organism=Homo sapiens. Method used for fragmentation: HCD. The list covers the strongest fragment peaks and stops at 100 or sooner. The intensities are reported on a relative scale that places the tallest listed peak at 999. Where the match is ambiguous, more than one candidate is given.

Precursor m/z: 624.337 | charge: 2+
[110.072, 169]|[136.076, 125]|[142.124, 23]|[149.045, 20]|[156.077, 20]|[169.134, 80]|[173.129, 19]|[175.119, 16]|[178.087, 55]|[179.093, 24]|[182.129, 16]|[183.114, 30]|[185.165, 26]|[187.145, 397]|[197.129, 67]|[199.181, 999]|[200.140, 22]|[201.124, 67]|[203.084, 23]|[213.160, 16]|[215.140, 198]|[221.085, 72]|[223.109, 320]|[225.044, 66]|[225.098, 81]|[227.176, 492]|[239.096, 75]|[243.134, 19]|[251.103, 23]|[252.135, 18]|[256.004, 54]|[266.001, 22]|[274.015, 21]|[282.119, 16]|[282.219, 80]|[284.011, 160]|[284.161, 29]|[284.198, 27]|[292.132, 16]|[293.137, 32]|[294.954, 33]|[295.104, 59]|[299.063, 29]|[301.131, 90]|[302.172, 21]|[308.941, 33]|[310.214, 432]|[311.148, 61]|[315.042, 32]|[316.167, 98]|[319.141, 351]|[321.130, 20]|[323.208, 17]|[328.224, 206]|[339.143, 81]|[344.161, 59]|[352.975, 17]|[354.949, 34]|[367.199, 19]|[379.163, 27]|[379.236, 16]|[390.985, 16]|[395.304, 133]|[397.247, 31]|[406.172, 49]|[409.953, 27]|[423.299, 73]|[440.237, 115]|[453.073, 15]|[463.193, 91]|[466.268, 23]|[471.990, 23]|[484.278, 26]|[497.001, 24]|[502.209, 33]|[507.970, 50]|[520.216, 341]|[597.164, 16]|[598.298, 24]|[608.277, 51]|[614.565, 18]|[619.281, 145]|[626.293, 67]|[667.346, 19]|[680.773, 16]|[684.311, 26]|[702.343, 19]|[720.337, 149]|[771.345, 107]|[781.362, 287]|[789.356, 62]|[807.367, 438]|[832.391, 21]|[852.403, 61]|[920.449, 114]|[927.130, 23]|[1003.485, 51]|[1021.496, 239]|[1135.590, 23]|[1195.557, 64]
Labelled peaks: imm(H) 110.072 | imm(Y) 136.076 | int IS-CO 173.129 | int IS-H2O 183.114 | int LT-CO 187.145 | int LT-H2O 197.129 | a2 199.181 | int IS 201.124 | int LT 215.140 | int SH 225.098 | b2 227.176 | int GSH 282.119 | int TIS-H2O 284.161 | y2-H2O 301.131 | int TIS 302.172 | b3-H2O 310.214 | y2 319.141 | b3 328.224 | int GGSH 339.143 | y3 406.172 | b4-H2O 423.299 | y4 463.193 | y5-H2O 502.209 | y5 520.216 | y6 619.281 | y7 720.337 | y8-H2O 789.356 | y8 807.367 | y9 920.449 | y10-H2O 1003.485 | y10 1021.496
Proposed sequence: ILTISTVGGSHY
Probability correct: 0.99
Next best: nothing close
Mods: none
Molecular formula: C56H90N14O18
Calculated mass: 1246.6558 Da
Share of listed intensity explained: 64%
From protein: UDP-glucuronosyltransferase 3A2 (UGT3A2, Q3SY77)
Position in protein: 25-36
Taxon: Homo sapiens
Neutral mass: 1246.659 Da
Stretches of unproven order: H11-Y12